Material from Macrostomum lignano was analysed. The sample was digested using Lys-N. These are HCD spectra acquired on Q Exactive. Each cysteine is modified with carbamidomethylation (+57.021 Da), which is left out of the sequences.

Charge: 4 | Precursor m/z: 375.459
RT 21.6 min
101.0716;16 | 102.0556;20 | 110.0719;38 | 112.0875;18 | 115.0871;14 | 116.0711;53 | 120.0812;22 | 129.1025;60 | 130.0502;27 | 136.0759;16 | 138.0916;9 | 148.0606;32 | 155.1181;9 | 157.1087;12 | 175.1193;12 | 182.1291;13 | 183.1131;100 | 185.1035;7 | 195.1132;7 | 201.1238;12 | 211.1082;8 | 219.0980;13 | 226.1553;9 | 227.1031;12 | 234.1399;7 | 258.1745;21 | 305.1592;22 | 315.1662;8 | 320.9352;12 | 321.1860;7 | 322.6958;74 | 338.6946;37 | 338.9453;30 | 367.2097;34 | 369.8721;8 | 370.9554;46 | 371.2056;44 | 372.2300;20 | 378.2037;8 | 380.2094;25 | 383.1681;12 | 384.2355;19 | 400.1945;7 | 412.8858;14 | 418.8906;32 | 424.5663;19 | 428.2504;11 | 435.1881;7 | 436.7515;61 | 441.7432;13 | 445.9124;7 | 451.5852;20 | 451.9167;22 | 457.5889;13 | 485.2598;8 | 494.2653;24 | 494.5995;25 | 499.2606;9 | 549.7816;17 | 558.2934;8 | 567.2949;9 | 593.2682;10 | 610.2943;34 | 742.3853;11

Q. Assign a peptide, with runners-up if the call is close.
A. QVRQDIDRRIAE, 99%

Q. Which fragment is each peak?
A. 322.6958 -> y5++ | 436.7515 -> y7++ | 370.9554 -> precursor-H2O++++ | 371.2056 -> precursor-NH3++++ | 367.2097 -> b3-NH3 | 610.2943 -> b5-NH3 | 148.0606 -> y1 | 130.0502 -> y1-H2O | 380.2094 -> y6++ | 494.2653 -> y8++ | 305.1592 -> b5-H2O++ | 102.0556 -> immonium E | 424.5663 -> y10+++ | 384.2355 -> b3 | 112.0875 -> immonium R-NH3 | 549.7816 -> y9-NH3++ | 101.0716 -> a1 | 457.5889 -> y11+++ | 219.0980 -> y2 | 742.3853 -> y6-NH3 | 499.2606 -> internal VRQD | 485.2598 -> y8-H2O++ | 211.1082 -> b2-NH3 | 558.2934 -> y9++ | 400.1945 -> internal RQD

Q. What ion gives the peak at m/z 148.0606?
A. m/z 148.0606 is due to y1, that is, the last residue (E), charge 1+.

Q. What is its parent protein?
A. Myosin heavy chain (BOX15_Mlig030327g1, A0A267EE99), residues 1564 to 1575 (not unique: other genes encoding it, 5).